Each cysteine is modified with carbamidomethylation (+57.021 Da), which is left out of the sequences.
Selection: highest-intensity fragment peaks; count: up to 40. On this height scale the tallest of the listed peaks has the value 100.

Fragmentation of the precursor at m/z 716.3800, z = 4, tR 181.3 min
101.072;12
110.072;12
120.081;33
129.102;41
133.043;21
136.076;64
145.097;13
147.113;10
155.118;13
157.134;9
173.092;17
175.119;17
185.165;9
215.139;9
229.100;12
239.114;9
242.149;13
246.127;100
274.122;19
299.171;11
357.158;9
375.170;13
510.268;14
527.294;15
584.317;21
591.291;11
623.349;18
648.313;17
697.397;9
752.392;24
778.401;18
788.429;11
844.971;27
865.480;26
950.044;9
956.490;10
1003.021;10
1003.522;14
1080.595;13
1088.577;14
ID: CLTALQGLYYNKELNSKLELFTSR via the M+1 peak
Posterior probability: 90%
Lower-ranked matches: none
PTMs: only the fixed ones
Elemental formula: C128H205N33O39S
Calculated monoisotopic mass: 2860.4793 Da
Bonds covered: 9 of 23
From protein: Cohesin subunit SA-2 (STAG2, Q8N3U4)
Location: 347-370
Protein's organism: Homo sapiens
Interpreted peaks: a(2)+ 246.13, Y immonium 136.08, F immonium 120.08, y(7)+ 865.48, y(6)+ 752.39, a(1)+ 133.04, b(2)+ 274.12, y(5)+ 623.35, int. TA 173.09, y(1)+ 175.12, y(4)+ 510.27, y(16)++ isotope 1003.52, int. TA-CO 145.10, y(9)+ 1080.60, b(3)+ 375.17, int. LQ 242.15, Q immonium 101.07, int. LQG 299.17, y(16)++ 1003.02, int. LT 215.14, b(3)-H2O+ 357.16

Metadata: organism=Homo sapiens. The sample: material: peripheral blood mononuclear cells; treatment: untreated control; extract: nuclear proteins; method: Q Exactive LC-MS/MS. Peptides were produced with trypsin as the protease. Fragmentation technique: HCD.